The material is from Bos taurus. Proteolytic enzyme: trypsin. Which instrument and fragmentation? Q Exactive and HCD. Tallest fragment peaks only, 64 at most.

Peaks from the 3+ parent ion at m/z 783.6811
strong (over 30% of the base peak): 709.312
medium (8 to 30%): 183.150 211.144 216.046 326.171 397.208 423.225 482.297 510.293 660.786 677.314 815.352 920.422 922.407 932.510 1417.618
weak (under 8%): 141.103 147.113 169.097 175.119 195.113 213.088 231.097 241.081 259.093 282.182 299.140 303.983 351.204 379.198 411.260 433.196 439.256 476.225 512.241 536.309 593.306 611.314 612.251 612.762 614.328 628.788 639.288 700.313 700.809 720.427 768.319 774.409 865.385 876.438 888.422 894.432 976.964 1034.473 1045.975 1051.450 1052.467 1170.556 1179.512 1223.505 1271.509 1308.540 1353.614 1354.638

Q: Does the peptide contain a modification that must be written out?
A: Yes. Present: oxidation on M8.

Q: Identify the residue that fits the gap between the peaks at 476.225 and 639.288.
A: They sit 163.063 apart, and that matches tyrosine (Y) (residue mass 163.063).

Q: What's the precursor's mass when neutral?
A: Subtract 1.00728 from the m/z and multiply the result by 3: 2348.021 Da.

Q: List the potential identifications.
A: EEPRVPWM[+15.9949]EQEGPEYWDR, confident

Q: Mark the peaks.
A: 175.12 (y1+), 231.10 (a2+), 241.08 (b2-H2O+), 259.09 (b2+), 433.20 (y6++), 476.23 (y3+), 512.24 (b4+), 593.31 (b5-H2O+), 611.31 (b5+), 639.29 (y4+), 768.32 (y5+), 865.39 (y6+), 876.44 (b7-H2O+), 894.43 (b7+), 922.41 (y7+), 1045.98 (y16++), 1051.45 (y8+), 1179.51 (y9+), 1308.54 (y10+)
Likely co-fragmented peptide: APLDIPIPDPPPKDDEM[+15.9949]ETDK, charge 3, m/z 783.71; its peaks: 147.11 (y1+), 169.10 (b2+), 282.18 (b3+), 397.21 (b4+), 510.29 (b5+), 720.43 (b7+), 932.51 (b9+), 1223.51 (y10+), 1417.62 (y12+)